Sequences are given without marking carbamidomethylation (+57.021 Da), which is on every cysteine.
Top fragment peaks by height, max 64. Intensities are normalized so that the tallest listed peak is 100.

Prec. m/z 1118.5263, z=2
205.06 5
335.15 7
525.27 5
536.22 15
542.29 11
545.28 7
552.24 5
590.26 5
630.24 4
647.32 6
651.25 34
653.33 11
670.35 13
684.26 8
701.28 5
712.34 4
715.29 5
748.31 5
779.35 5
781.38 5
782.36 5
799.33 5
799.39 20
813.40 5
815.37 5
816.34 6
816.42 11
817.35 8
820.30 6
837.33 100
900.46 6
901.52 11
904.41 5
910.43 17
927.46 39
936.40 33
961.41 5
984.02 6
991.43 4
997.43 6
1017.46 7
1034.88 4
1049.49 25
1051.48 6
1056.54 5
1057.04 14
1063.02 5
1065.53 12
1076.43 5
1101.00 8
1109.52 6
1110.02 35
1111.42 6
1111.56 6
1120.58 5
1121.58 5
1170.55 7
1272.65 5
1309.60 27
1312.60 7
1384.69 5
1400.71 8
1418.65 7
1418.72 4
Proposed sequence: LLNSNQEQPYLVWDNSCR
How sure: confident
PTMs: only the fixed ones
Formula: C96H146N28O32S
Mass error: +0.1 ppm
Bond coverage: 10 of 17
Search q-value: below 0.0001
Residues whose order the peaks leave open: L1-N5, P9-Y10, N15-S16, C17-R18
Fragment matches: y6 837.33; b8 927.46; prec-NH3²⁺ 1110.02; y5 651.25; y7 936.40; y10 1309.60; y8 1049.49; b7 799.39; b8-NH3 910.43; y4 536.22; b6 670.35; b6-NH3 653.33; b5 542.29; y2 335.15; b10-NH3 1170.55; prec-H2O²⁺ 1109.52; y6-NH3 820.30; b7-NH3 782.36; b7-H2O 781.38; b5-NH3 525.27

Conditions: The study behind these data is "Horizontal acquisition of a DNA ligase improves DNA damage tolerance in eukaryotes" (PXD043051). Taxonomy: Adineta vaga. Sample conditions: material: whole animal soluble protein extract. Digestion of the proteins employed trypsin. Note that the instrument was timsTOF Pro.